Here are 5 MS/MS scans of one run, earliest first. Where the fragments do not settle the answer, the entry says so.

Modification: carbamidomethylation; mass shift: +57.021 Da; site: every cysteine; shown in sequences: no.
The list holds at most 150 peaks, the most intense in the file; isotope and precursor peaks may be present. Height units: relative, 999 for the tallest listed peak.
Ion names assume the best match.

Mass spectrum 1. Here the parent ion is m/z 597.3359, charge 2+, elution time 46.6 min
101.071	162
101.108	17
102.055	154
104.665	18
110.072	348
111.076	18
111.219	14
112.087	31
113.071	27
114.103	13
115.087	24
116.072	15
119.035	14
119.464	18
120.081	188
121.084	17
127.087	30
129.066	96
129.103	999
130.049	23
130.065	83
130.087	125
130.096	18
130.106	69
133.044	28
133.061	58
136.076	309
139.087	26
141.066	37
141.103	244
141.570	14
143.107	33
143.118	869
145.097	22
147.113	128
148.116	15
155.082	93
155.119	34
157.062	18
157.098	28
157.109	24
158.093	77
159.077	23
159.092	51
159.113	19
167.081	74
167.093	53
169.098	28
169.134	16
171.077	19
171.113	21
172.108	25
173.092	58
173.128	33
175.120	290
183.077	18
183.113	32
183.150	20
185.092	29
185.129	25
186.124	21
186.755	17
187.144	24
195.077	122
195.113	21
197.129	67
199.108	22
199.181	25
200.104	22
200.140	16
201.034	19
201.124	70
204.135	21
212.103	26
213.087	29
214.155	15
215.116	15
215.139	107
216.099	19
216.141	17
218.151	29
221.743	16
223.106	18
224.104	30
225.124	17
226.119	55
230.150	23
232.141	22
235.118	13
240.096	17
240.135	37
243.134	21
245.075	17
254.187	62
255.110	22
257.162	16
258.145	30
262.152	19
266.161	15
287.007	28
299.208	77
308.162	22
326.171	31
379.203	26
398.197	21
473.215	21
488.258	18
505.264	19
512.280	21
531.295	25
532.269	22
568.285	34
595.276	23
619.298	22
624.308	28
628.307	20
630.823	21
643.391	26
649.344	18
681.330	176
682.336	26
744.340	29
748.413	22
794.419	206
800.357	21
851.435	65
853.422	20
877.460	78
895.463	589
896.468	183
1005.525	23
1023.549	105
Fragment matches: 101.108 (imm. K), 112.087 (imm. R-NH3), 120.081 (imm. F), 121.084 (imm. F isotope), 143.118 (a1+), 157.109 (y1-H2O+), 158.093 (y1-NH3+), 171.113 (b1+), 175.120 (y1+), 215.116 (y2-NH3+), 216.099 (internal-GTG), 232.141 (y2+), 299.208 (b2+), 379.203 (y3+), 512.280 (y10++), 624.308 (y6+), 681.330 (y7+), 682.336 (y7+ isotope), 794.419 (y8+), 877.460 (y9-H2O+), 895.463 (y9+), 896.468 (y9+ isotope), 1023.549 (y10+)
Candidate sequences:
  (+42.01)-KKTLGTGSFGR (prob. 0.98)

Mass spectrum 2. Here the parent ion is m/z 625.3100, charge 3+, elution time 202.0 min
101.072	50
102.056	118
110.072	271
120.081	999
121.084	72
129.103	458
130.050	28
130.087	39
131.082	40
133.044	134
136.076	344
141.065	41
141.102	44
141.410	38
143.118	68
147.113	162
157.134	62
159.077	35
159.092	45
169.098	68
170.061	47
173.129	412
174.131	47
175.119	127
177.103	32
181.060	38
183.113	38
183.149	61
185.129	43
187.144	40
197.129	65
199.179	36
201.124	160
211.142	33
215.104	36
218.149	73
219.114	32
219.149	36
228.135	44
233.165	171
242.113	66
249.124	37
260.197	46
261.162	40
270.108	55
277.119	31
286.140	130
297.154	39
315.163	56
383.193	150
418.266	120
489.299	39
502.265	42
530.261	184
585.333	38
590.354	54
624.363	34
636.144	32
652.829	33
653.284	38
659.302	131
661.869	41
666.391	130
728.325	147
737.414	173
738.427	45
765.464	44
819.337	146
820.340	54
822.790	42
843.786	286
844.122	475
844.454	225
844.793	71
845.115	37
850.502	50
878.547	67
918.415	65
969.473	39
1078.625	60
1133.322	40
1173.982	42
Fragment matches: 101.072 (imm. Q), 102.056 (imm. E), 120.081 (imm. F), 121.084 (imm. F isotope), 129.103 (y1-H2O+), 130.087 (y1-NH3+), 133.044 (imm. C(cam)), 147.113 (y1+), 201.124 (y2-NH3+), 218.149 (y2+), 418.266 (y4+), 489.299 (y5+), 590.354 (y6+), 737.414 (y7+), 850.502 (y8+)
Candidate sequences:
  (+43.01)-M(+15.99)GQLFECVLFTASLAK (prob. 0.90)

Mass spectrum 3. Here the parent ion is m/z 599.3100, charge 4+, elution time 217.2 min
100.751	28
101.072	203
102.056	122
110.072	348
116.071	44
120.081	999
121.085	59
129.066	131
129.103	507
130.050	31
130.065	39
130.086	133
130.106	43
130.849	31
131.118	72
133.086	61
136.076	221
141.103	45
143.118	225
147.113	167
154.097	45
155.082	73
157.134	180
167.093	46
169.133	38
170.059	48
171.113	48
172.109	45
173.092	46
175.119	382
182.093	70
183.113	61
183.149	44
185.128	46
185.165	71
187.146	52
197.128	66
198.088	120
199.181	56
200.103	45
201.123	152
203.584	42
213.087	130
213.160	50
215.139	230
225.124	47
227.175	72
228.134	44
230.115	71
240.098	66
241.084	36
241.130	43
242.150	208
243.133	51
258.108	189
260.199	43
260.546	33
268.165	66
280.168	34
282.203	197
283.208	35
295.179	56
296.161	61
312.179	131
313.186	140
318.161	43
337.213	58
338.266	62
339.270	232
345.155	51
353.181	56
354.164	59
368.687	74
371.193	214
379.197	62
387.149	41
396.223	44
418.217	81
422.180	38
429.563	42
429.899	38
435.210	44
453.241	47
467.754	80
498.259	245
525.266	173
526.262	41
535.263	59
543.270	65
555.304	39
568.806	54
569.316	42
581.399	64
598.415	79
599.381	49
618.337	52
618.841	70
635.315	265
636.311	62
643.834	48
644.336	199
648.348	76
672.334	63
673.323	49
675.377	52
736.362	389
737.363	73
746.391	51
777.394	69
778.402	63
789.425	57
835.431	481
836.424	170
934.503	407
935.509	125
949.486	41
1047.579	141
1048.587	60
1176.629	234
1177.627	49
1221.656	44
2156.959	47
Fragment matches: 101.072 (a1+), 102.056 (imm. E), 110.072 (imm. H), 120.081 (imm. F), 121.085 (imm. F isotope), 155.082 (internal-TA-H2O), 157.134 (internal-AL-CO), 172.109 (a2+), 173.092 (internal-TA), 175.119 (y1+), 182.093 (b2-H2O+), 183.113 (internal-VT-H2O), 185.128 (internal-AL), 185.165 (internal-IV-CO), 187.146 (internal-LT-CO), 197.128 (internal-LT-H2O), 200.103 (b2+), 201.123 (internal-VT), 213.160 (internal-IV), 215.139 (internal-LT), 225.124 (internal-EI-H2O), 230.115 (internal-QE-CO), 240.098 (internal-QE-H2O), 242.150 (internal-IQ), 243.133 (internal-EI), 258.108 (internal-QE), 295.179 (b3-H2O+), 296.161 (b3-NH3+), 312.179 (y2+), 313.186 (b3+), 318.161 (y4++), 353.181 (internal-IQE-H2O), 368.687 (y5++), 371.193 (internal-IQE), 396.223 (b4-H2O+), 418.217 (y6++), 467.754 (y7++), 498.259 (y3+), 525.266 (b5-H2O+), 543.270 (b5+), 635.315 (y4+), 643.834 (y10-H2O++), 644.336 (y10-NH3++), 672.334 (b6-H2O+), 673.323 (b6-NH3+), 736.362 (y5+), 737.363 (y5+ isotope), 835.431 (y6+), 934.503 (y7+), 935.509 (y7+ isotope), 1047.579 (y8+), 1048.587 (y8+ isotope), 1176.629 (y9+), 1177.627 (y9+ isotope)
Candidate sequences:
  QALTEFN(+0.98)TAIQEIVVTHWHR (prob. 0.60)
  QALTEFNTAIQ(+0.98)EIVVTHWHR (prob. 0.35)

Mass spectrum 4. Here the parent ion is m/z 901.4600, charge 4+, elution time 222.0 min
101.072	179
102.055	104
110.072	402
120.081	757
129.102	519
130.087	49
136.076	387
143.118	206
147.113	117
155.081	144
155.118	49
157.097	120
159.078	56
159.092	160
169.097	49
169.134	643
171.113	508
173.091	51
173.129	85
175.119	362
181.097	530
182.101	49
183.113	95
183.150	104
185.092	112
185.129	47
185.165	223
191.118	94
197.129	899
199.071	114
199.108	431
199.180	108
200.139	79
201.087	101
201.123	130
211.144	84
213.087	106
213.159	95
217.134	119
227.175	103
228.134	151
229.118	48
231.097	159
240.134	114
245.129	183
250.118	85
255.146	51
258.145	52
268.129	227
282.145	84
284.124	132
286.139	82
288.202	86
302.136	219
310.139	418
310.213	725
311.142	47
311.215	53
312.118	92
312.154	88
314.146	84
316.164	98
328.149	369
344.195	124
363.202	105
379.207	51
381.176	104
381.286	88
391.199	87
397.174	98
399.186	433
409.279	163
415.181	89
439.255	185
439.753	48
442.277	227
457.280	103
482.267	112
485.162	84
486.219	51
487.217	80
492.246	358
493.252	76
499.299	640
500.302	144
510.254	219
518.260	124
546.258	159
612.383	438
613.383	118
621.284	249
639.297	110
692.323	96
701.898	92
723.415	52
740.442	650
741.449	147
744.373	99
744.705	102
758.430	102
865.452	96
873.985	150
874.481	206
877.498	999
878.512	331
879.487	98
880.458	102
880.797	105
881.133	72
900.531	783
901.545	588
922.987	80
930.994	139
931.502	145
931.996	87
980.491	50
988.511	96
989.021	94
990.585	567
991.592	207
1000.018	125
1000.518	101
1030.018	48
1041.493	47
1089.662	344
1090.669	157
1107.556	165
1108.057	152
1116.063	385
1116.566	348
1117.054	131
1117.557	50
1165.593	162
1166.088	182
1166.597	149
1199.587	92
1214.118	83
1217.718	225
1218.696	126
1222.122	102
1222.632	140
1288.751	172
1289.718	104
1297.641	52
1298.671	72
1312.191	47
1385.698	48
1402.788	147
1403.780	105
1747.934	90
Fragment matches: 101.072 (imm. Q), 102.055 (imm. E), 110.072 (imm. H), 120.081 (imm. F), 175.119 (y1+), 240.134 (internal-GSL-H2O), 258.145 (internal-GSL), 268.129 (internal-SPT-H2O), 284.124 (internal-TEA-H2O), 286.139 (internal-SPT), 288.202 (y2+), 302.136 (internal-TEA), 310.139 (internal-PTE-H2O), 310.213 (internal-PVL), 311.142 (internal-PTE-H2O isotope), 311.215 (internal-PVL isotope), 314.146 (internal-NAQ), 316.164 (internal-AFP), 328.149 (internal-PTE), 344.195 (internal-FPV), 379.207 (internal-IHQ), 399.186 (internal-PTEA), 409.279 (internal-PVLV), 415.181 (internal-SPTE), 439.255 (y8++), 439.753 (y8++ isotope), 442.277 (y4+), 457.280 (internal-FPVL), 482.267 (y5-NH3+), 499.299 (y5+), 500.302 (y5+ isotope), 546.258 (internal-PTEAF), 612.383 (y6+), 613.383 (y6+ isotope), 701.898 (y13++), 723.415 (y7-NH3+), 740.442 (y7+), 741.449 (y7+ isotope), 873.985 (y17++), 874.481 (y17++ isotope), 877.498 (y8+), 930.994 (y18++), 931.502 (y18++ isotope), 931.996 (y18++ 2nd isotope), 988.511 (y19++), 989.021 (y19++ isotope), 990.585 (y9+), 991.592 (y9+ isotope), 1089.662 (y10+), 1090.669 (y10+ isotope), 1217.718 (y11+), 1288.751 (y12+), 1402.788 (y13+), 1403.780 (y13+ isotope)
Candidate sequences:
  (+42.01)-QLSPTEAFPVLVGDMDNSGSLNAQVIHQLGPGLR (prob. 0.90)

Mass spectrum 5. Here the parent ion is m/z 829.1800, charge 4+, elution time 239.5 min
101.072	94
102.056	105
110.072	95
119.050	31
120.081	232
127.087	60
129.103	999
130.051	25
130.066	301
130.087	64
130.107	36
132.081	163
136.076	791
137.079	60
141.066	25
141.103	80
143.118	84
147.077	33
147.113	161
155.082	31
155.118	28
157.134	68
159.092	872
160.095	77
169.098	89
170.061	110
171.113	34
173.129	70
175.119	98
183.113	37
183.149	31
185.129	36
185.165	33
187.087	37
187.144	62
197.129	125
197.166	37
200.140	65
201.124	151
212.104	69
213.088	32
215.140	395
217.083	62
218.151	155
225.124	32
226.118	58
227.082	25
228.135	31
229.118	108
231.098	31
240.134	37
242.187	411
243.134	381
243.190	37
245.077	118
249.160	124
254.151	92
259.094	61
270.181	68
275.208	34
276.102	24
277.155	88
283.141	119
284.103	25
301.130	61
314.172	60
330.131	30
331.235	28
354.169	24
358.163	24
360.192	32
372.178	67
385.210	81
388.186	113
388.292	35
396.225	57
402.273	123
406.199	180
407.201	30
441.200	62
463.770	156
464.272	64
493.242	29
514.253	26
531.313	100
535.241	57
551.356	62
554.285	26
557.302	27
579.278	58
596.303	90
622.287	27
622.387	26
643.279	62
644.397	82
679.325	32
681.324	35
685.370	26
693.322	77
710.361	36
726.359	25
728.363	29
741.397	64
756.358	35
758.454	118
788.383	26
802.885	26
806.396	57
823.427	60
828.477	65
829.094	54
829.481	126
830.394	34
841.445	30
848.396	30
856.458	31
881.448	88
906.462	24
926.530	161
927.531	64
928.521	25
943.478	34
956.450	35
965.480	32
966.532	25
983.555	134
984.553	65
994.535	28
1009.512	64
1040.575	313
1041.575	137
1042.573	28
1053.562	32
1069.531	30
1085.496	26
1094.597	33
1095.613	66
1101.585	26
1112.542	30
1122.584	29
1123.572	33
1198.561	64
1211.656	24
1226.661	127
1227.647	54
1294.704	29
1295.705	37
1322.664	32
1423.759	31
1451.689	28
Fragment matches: 101.072 (imm. Q), 102.056 (a1+), 127.087 (internal-GP-CO), 129.103 (y1-H2O+), 130.087 (y1-NH3+), 136.076 (imm. Y), 137.079 (imm. Y isotope), 141.103 (internal-PA-CO), 143.118 (internal-LG-CO), 147.113 (y1+), 155.082 (internal-GP), 157.134 (internal-AL-CO), 159.092 (imm. W), 160.095 (imm. W isotope), 169.098 (internal-PA), 171.113 (internal-LG), 185.129 (internal-AL), 200.140 (y2-H2O+), 201.124 (y2-NH3+), 212.104 (internal-GGP), 215.140 (a2+), 217.083 (internal-N(+0.98)E-CO), 218.151 (y2+), 225.124 (b2-H2O+), 226.118 (internal-GPA), 228.135 (internal-NL), 229.118 (internal-DL), 231.098 (internal-EE-CO), 243.134 (b2+), 245.077 (internal-N(+0.98)E), 249.160 (internal-LY-CO), 259.094 (internal-EE), 277.155 (internal-LY), 283.141 (internal-PAN), 301.130 (internal-WGG), 314.172 (internal-EAL), 330.131 (internal-EEA), 331.235 (y3+), 354.169 (internal-LEE-H2O), 372.178 (internal-LEE), 385.210 (internal-EAIA), 388.186 (b3-H2O+), 396.225 (internal-PANL), 402.273 (y4+), 406.199 (b3+), 407.201 (b3+ isotope), 463.770 (y9++), 464.272 (y9++ isotope), 531.313 (y5+), 535.241 (internal-YLEE), 596.303 (internal-PANLEA), 644.397 (y6+), 802.885 (b13++), 926.530 (y9+), 927.531 (y9+ isotope), 943.478 (b8-H2O+), 966.532 (y10-NH3+), 983.555 (y10+), 984.553 (y10+ isotope), 1040.575 (y11+), 1041.575 (y11+ isotope), 1042.573 (y11+ 2nd isotope), 1226.661 (y12+)
Candidate sequences:
  ELYLEEALQN(+0.98)ERDLLGTVWGGPANLEAIAK (prob. 0.45)
  ELYLEEALQ(+0.98)NERDLLGTVWGGPANLEAIAK (prob. 0.35)
  ELYLEEALQNERDLLGTVWGGPANLEAIAK isolated at M+1 (prob. 0.10)

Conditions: The sample was taken from Homo sapiens. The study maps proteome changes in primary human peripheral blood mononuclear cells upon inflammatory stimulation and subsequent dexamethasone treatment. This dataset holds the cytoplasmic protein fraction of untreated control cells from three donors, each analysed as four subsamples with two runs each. enzyme=trypsin. MS/MS fragmentation: HCD.